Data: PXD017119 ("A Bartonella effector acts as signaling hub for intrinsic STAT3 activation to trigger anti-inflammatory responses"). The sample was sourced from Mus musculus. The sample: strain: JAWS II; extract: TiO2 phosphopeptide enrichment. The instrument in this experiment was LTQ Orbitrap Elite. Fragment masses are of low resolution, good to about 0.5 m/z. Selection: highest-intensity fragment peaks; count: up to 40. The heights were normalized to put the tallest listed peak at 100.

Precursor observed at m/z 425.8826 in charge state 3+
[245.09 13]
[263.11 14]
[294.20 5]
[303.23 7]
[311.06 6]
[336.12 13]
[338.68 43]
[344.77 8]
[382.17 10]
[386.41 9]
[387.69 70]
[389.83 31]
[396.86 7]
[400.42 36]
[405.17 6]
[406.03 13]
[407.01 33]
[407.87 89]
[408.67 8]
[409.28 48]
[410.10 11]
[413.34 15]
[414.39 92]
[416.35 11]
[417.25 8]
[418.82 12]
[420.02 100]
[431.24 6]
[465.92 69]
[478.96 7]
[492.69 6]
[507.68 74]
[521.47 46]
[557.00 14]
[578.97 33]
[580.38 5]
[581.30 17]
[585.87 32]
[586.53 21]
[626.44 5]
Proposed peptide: DSKQQALPNM[Oxidation]K (confidence 45%); none of these (confidence 55%)
Observed mass: 1274.626 Da
What each peak is:
m/z 409.28: y7²⁺
m/z 581.30: y10²⁺
m/z 387.69: y10³⁺
m/z 386.41: b7²⁺
m/z 303.23: a3
m/z 431.24: a4
m/z 420.02: p-H2O³⁺